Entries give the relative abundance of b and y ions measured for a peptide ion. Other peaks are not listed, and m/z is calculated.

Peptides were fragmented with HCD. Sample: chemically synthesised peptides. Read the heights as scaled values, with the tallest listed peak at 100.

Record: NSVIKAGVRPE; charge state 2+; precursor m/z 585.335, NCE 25
202.082/20 [b2], 245.113/25 [y2], 301.151/100 [b3]
378.722/8 [y7^2], 401.214/13 [y3], 414.235/38 [b4]
435.264/19 [y8^2], 463.283/25 [b9^2], 484.798/36 [y9^2]
500.283/6 [y4], 511.809/3 [b10^2], 528.314/20 [y10^2]
542.330/4 [b5], 557.304/51 [y5], 613.367/26 [b6]
628.341/87 [y6], 670.388/3 [b7], 756.436/58 [y7]
769.457/4 [b8], 869.520/45 [y8], 925.558/11 [b9]
968.589/5 [y9]

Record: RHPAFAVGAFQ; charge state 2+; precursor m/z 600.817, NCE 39
147.076/100 [y1], 294.145/34 [y2], 305.166/25 [b5^2]
340.685/37 [b6^2], 365.182/1 [y3], 390.219/7 [b7^2]
391.220/1 [b3], 418.730/20 [b8^2], 454.248/1 [b9^2]
462.257/11 [b4], 521.272/1 [y5], 592.309/3 [y6]
609.326/13 [b5], 680.363/32 [b6], 779.431/6 [b7]
836.453/23 [b8], 907.490/24 [b9], 1054.558/4 [b10]

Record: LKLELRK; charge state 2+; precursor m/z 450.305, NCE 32
147.113/2 [y1], 242.186/18 [b2], 273.174/1 [y4^2]
303.214/2 [y2], 329.716/8 [y5^2], 355.270/6 [b3]
377.253/2 [b6^2], 393.763/47 [y6^2], 416.298/25 [y3]
484.313/1 [b4], 545.341/26 [y4], 597.397/1 [b5]
658.425/100 [y5], 753.498/1 [b6], 786.520/8 [y6]

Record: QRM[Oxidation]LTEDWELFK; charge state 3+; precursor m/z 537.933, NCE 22
147.113/38 [y1], 216.605/9 [b3^2], 273.147/14 [b4^2]
294.181/29 [y2], 323.671/92 [b5^2], 361.697/14 [y5^2]
388.192/37 [b6^2], 407.265/23 [y3], 419.211/18 [y6^2]
432.202/9 [b3], 445.705/32 [b7^2], 483.732/6 [y7^2]
534.256/16 [y8^2], 536.308/47 [y4], 538.745/10 [b8^2]
545.286/32 [b4], 603.266/11 [b9^2], 646.334/31 [b5]
659.808/14 [b10^2], 722.387/44 [y5], 742.366/7 [y11^2]
775.377/16 [b6], 837.414/100 [y6], 890.404/14 [b7]
966.457/87 [y7], 1067.504/15 [y8]

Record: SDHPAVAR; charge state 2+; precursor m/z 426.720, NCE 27
175.119/4 [y1], 203.066/1 [b2], 246.156/1 [y2]
257.161/6 [y5^2], 325.690/27 [y6^2], 340.125/26 [b3]
345.224/2 [y3], 383.204/3 [y7^2], 416.262/6 [y4]
437.178/1 [b4], 508.215/1 [b5], 513.314/100 [y5]
607.283/1 [b6], 650.373/4 [y6], 678.321/1 [b7]